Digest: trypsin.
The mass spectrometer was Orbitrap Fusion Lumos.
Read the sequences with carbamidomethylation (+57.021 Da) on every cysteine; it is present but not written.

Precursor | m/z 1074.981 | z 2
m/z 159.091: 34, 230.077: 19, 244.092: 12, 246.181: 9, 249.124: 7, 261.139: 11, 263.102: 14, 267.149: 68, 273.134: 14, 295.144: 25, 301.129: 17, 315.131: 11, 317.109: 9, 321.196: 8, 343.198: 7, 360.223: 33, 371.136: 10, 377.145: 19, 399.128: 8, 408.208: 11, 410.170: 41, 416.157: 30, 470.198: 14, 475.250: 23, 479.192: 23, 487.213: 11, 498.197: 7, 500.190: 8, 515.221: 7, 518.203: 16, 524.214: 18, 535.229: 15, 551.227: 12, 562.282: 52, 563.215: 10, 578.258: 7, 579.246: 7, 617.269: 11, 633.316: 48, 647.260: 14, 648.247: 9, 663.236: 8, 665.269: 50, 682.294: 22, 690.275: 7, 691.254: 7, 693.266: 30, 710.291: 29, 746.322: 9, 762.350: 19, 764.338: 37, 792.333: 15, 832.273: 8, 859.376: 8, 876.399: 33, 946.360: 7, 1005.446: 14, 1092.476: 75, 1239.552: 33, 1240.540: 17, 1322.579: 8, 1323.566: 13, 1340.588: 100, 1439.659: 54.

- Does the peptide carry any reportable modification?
  No reportable modification.

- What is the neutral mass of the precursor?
  It is 2147.947 Da, since (m/z − 1.00728) × 2 gives that value.

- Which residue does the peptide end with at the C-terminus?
  Lysine [K].

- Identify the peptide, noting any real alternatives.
  #1 FFDNWVTFSENEASDNVK: almost certain

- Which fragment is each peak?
  1340.59: y12, 1092.48: y10, 267.15: a2, 1439.66: y13, 562.28: y5, 633.32: y6, 410.17: b3, 159.09: imm. W, 360.22: y3, 876.40: y8, 1239.55: y11, 416.16: internal DNW, 693.27: b5-NH3, 710.29: b5, 295.14: b2, 475.25: y4, 682.29: a5, 377.15: internal FDN, 230.08: internal DN, 524.21: b4, 301.13: internal NW, 792.33: b6-NH3, 273.13: internal NW-CO, 1005.45: y9, 263.10: internal FD, 1323.57: y12-NH3, 244.09: internal EN, 315.13: internal NEA, 246.18: y2, 317.11: internal SDN, 1322.58: y12-H2O, 859.38: y8-NH3, 515.22: internal DNWV, 249.12: internal TF, 343.20: y3-NH3

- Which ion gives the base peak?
  The ion y12 accounts for m/z 1340.588: the last 12 residues (TFSENEASDNVK), charge 1+.

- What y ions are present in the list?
  y2, y3, y4, y5, y6, y8, y9, y10, y11, y12 and y13.